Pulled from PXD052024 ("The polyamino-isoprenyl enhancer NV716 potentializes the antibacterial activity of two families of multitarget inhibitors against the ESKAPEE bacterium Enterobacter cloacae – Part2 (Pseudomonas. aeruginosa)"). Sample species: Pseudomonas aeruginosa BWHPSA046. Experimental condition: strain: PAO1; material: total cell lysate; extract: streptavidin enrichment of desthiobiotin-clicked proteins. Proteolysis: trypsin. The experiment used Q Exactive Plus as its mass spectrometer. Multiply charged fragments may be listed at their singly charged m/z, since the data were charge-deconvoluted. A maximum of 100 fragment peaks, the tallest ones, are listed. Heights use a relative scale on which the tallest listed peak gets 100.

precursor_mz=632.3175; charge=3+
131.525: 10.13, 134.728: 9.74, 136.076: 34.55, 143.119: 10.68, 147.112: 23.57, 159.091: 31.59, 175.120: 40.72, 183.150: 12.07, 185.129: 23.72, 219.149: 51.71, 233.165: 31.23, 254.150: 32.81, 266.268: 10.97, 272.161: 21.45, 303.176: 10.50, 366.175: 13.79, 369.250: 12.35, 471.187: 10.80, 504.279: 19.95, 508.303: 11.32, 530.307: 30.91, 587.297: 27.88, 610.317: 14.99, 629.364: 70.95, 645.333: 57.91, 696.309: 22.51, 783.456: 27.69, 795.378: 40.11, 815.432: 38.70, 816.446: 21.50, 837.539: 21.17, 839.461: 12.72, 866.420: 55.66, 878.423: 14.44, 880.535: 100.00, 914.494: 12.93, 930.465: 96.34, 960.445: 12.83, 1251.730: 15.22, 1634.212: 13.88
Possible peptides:
1) IHDWSGVAVDGLDNLQR, probability 99%
Mods: none; Monoisotopic mass: 1893.9333 Da; Precursor mass error: -1.4 ppm; Matched intensity: 39%; Cleavages seen: 10 of 16; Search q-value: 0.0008; Observed mass: 1893.931 Da; Stretches of unproven order: I1-D3, W4-G6, G11-L12, N14-L15
Explained peaks: 175.120 is y1 | 303.176 is y2 | 530.307 is y4 | 645.333 is y5 | 815.432 is y7 | 930.465 is y8 | 366.175 is b3 | 696.309 is b6 | 795.378 is b7 | 866.420 is b8 | 159.091 is imm W